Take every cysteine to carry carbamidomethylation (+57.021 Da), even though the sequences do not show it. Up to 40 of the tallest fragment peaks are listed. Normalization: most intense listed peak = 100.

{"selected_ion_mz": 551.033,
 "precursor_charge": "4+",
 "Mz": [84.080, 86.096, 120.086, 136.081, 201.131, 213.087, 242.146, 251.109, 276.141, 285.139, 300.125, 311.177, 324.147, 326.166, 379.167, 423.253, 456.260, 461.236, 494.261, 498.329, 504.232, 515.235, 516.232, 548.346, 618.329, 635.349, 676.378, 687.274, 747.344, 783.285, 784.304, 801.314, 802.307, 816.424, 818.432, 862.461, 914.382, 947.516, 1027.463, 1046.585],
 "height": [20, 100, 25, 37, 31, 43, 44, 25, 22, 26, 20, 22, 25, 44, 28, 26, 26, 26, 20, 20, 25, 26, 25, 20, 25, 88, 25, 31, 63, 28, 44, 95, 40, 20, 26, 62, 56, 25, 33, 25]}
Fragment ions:
86.096,L/I immonium
801.314,b7+
635.349,y5+
862.461,y7+
914.382,b8+
784.304,b7-NH3+
687.274,b6+
285.139,b2+
423.253,y3+
1046.585,y9+
84.080,K-NH3 immonium
Potential peptides:
1. HFTEDGNILQLANLPDLYK, 90%
Chemical formula: C100H153N25O31
Theoretical neutral mass: 2200.1164 Da
Matched intensity: 40%
Bonds covered: 8 of 18
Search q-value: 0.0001
From protein: DNA mismatch repair protein Mlh1 (MLH1, P40692)
Protein's organism: Homo sapiens
Neutral mass: 2200.103 Da
Residues the ladder does not order: H1-F2, T3-G6, L9-Q10, L11-A12, N13-L14, P15-D16, L17-K19

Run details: Origin (species): Homo sapiens. The enzyme used for digestion was trypsin. Data were collected on TripleTOF 5600.